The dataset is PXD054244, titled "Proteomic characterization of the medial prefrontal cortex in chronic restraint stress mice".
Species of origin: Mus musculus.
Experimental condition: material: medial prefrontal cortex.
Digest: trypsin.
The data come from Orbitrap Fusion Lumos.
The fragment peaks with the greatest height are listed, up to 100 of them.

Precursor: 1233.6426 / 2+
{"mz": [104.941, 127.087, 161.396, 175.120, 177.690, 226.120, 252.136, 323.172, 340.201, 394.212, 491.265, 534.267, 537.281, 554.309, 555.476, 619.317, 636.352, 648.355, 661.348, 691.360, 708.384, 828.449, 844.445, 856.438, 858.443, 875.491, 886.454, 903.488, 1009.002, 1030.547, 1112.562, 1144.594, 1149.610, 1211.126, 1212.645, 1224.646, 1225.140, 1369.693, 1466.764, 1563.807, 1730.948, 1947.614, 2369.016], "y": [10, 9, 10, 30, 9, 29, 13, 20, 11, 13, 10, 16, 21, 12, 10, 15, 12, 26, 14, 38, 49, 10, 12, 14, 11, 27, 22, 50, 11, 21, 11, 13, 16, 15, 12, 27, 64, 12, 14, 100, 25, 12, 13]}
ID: PAGPPAQQRPPPQGGPPQPGPGPQR
Confidence: 99%
Runners-up: none close
Chemical formula: C108H168N36O31
Monoisotopic mass: 2465.2676 Da
Mass error: +1.2 ppm
Bond coverage: 13 of 24
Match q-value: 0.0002
Source protein: Synapsin-1 (Syn1, O88935)
Location: 452-476
Taxon: Mus musculus
Order not fixed by the main ion series: P1-A2, P5-A6, Q8-R9, P12-Q13, P16-Q18, P19-G20, P21-Q24
Peak assignments: 175.120: y1 | 554.309: y5 | 708.384: y7 | 1030.547: y10 | 1144.594: y12 | 1369.693: y14 | 1466.764: y15 | 1563.807: y16 | 1149.610: y23^2+ | 226.120: b3 | 323.172: b4 | 491.265: b6 | 619.317: b7 | 903.488: b9 | 537.281: y5-NH3 | 691.360: y7-NH3 | 1112.562: y22-NH3^2+ | 886.454: b9-NH3 | 875.491: a9 | 1224.646: precursor-H2O^2+ | 1225.140: precursor-NH3^2+ | 252.136: internal-GPP | 394.212: internal-PPAQ | 534.267: internal-PPPQGG